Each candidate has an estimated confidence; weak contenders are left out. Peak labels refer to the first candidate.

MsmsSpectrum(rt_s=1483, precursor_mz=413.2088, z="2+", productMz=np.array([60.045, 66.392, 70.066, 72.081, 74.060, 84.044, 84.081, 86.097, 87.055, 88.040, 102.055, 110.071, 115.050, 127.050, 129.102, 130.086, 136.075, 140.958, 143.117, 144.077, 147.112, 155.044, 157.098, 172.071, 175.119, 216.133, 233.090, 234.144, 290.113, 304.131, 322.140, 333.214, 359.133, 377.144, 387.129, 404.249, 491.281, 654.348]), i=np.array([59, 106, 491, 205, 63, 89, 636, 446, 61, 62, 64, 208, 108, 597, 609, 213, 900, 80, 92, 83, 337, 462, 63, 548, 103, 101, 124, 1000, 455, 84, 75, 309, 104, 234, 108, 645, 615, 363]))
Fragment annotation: 60.045 = immonium S, 72.081 = immonium V, 84.081 = immonium K-NH3, 87.055 = immonium N, 129.102 = y1-H2O, 130.086 = y1-NH3, 136.075 = immonium Y, 144.077 = a2, 147.112 = y1, 155.044 = b2-NH3, 172.071 = b2, 216.133 = y2-H2O, 234.144 = y2, 304.131 = int(YSA-H2O), 322.140 = int(YSA), 333.214 = y3, 404.249 = y4, 491.281 = y5, 654.348 = y6
Potential peptides:
- GNYSAVSK | very high, 99%
PTMs: none | Formula: C35H56N10O13 | Calculated monoisotopic mass: 824.4028 Da | Share of listed intensity explained: 67% | Taxon: Saccharomyces cerevisiae | Precursor neutral mass: 824.403 Da | Residues the ladder does not order: G1-N2

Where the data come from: Taxon: Saccharomyces cerevisiae. Experimental condition: material: whole cell lysate, affinity pulldown eluate; medium: YPD; time: mid-exponential phase. Peptides were generated by digestion with trypsin. Instrument for these spectra: Q Exactive.